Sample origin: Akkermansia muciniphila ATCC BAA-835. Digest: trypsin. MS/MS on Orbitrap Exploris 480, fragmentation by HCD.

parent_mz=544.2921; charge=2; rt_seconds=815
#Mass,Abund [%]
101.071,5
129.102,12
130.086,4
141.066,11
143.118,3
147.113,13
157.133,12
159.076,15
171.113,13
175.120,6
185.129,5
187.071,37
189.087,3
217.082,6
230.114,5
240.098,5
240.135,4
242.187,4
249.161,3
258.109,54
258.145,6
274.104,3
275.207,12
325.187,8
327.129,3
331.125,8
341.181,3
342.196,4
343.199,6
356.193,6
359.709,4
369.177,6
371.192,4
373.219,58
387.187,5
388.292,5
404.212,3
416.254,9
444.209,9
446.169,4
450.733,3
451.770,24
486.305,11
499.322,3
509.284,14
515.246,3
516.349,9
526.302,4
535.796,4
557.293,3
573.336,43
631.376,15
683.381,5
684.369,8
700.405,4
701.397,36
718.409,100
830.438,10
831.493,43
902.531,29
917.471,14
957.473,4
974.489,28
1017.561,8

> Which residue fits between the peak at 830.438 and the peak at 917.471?
The gap is 87.033, which matches serine (S), residue mass 87.032.

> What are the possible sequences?
LGSEQSIPTR (high, 99%)

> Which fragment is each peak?
101.071 [immonium Q], 143.118 [a2+], 171.113 [b2+], 175.120 [y1+], 240.135 [b3-H2O+], 258.145 [b3+], 274.104 [internal GSE], 342.196 [y6-H2O++], 356.193 [y3-NH3+], 369.177 [b4-H2O+], 373.219 [y3+], 387.187 [b4+], 486.305 [y4+], 515.246 [b5+], 573.336 [y5+], 683.381 [y6-H2O+], 684.369 [y6-NH3+], 701.397 [y6+], 830.438 [y7+], 917.471 [y8+], 974.489 [y9+]

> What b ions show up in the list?
b2, b3, b4 and b5.